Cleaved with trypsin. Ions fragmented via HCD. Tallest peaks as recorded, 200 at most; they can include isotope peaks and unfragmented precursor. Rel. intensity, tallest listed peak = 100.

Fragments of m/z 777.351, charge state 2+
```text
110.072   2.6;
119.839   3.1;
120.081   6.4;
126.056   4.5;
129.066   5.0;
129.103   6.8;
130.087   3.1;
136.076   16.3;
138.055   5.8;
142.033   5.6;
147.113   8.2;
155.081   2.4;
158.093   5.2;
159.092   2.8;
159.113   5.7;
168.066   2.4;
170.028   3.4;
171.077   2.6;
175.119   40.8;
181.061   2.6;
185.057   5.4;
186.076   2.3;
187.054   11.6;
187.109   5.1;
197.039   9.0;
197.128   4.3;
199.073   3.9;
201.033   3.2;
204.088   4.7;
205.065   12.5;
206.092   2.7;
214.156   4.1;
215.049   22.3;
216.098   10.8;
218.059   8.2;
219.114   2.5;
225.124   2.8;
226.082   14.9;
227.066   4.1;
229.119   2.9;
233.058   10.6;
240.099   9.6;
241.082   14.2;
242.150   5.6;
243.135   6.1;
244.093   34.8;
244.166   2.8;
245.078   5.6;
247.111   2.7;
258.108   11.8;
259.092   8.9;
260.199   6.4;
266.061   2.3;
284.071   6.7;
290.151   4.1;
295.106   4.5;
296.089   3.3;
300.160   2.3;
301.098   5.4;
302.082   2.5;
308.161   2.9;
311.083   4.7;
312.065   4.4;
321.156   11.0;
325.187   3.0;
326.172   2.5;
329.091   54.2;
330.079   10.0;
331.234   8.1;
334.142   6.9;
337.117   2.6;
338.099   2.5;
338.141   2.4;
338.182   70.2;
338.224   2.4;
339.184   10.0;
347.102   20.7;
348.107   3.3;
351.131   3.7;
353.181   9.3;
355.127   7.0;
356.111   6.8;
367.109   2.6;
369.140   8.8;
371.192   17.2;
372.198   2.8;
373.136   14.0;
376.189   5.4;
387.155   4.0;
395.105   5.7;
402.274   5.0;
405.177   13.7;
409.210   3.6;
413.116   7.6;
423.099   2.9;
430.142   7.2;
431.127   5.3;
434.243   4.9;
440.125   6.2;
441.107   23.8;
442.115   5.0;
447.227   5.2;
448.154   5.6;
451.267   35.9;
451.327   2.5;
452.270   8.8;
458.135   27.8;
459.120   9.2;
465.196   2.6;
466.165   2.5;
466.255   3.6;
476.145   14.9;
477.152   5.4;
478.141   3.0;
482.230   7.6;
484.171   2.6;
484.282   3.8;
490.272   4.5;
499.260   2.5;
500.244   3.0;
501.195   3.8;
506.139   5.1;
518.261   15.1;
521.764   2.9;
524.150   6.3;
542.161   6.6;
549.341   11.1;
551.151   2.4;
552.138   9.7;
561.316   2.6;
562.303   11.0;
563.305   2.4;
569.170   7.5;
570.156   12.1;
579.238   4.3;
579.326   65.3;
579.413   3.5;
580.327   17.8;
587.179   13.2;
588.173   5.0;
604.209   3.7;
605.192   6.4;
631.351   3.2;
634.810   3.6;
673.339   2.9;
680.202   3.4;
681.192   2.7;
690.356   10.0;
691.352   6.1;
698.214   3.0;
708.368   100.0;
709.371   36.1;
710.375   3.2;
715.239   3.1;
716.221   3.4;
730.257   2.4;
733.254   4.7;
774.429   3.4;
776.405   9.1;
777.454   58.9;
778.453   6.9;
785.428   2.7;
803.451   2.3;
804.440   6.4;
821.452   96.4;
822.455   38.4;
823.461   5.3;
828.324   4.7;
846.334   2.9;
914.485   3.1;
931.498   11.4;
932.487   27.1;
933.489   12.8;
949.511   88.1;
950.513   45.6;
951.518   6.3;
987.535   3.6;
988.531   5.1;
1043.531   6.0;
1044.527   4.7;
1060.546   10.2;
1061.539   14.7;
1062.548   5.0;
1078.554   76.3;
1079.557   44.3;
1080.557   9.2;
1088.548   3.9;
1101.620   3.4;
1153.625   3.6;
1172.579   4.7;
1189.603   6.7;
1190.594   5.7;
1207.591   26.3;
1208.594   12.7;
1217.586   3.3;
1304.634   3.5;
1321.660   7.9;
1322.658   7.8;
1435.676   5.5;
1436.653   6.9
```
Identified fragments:
* 136.076 = immonium Y
* 158.093 = y1-17
* 175.119 = y1
* 205.065 = a2
* 214.156 = int QL-28
* 215.049 = b2-18
* 216.098 = int NE-28
* 218.059 = int CN
* 225.124 = int LE-18
* 226.082 = int NE-18
* 233.058 = b2
* 240.099 = int EQ-18
* 241.082 = int EE-18
* 242.150 = int QL
* 243.135 = int LE
* 244.093 = int NE
* 258.108 = int EQ
* 259.092 = int EE
* 321.156 = y2-17
* 329.091 = b3-18
* 330.079 = b3-17
* 338.182 = y2
* 339.184 = y2+i
* 347.102 = b3
* 348.107 = b3+i
* 353.181 = int EQL-18
* 355.127 = int NEE-18
* 369.140 = int EEQ-18
* 371.192 = int EQL
* 372.198 = int EQL+i
* 373.136 = int NEE
* 387.155 = int EEQ
* 434.243 = y3-17
* 448.154 = a4
* 451.267 = y3
* 452.270 = y3+i
* 458.135 = b4-18
* 459.120 = b4-17
* 466.255 = y7-18^2
* 476.145 = b4
* 477.152 = b4+i
* 501.195 = int NEEQ
* 561.316 = y4-18
* 562.303 = y4-17
* 563.305 = y4-17+i
* 579.326 = y4
* 580.327 = y4+i
* 587.179 = b5-18
* 605.192 = b5
* 690.356 = y5-18
* 708.368 = y5
* 709.371 = y5+i
* 710.375 = y5+2i
* 715.239 = b6-18
* 716.221 = b6-17
* 821.452 = y6
* 822.455 = y6+i
* 823.461 = y6+2i
* 828.324 = b7-18
* 846.334 = b7
* 931.498 = y7-18
* 932.487 = y7-17
* 933.489 = y7-17+i
* 949.511 = y7
* 950.513 = y7+i
* 951.518 = y7+2i
* 1060.546 = y8-18
* 1078.554 = y8
* 1079.557 = y8+i
* 1080.557 = y8+2i
* 1207.591 = y9
* 1208.594 = y9+i
Assignment: ECNEEQLEQIYR, firm, 99%
Calculated monoisotopic mass: 1552.6828 Da; Intensity explained: 67%; Backbone bonds with an ion: 10 of 11; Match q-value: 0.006; Neutral mass: 1552.687 Da; Residues whose order the peaks leave open: E1-C2